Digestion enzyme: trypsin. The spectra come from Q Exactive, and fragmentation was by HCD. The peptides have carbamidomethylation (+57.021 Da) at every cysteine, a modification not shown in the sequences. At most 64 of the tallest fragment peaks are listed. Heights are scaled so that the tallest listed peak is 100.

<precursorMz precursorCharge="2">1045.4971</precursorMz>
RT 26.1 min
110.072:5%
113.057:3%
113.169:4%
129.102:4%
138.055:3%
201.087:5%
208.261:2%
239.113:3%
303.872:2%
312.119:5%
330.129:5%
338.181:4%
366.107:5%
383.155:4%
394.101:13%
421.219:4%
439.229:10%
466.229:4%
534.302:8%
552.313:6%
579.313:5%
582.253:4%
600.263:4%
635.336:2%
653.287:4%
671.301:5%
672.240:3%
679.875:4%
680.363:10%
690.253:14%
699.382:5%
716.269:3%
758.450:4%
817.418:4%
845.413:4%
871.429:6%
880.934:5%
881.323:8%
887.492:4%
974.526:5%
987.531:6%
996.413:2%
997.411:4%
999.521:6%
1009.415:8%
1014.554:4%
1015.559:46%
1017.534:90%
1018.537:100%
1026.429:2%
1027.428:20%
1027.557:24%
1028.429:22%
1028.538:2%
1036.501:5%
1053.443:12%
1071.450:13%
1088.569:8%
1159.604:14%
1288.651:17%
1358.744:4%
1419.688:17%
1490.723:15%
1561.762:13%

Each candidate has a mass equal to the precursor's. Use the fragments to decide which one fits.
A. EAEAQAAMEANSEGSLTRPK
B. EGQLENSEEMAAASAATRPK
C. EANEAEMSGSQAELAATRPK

Best fit: A
b and y ions with a match: 15 for A, 2 for B and 1 for C.

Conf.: near certain, 99%
Explained peaks: 129.102 y1-H2O; 201.087 b2; 312.119 b3-H2O; 330.129 b3; 383.155 b4-H2O; 582.253 b6-H2O; 600.263 b6; 653.287 b7-H2O; 671.301 b7; 758.450 y7; 845.413 y16(2+); 880.934 y17(2+); 887.492 y8; 974.526 y9; 1088.569 y10; 1159.604 y11; 1288.651 y12; 1419.688 y13; 1490.723 y14; 1561.762 y15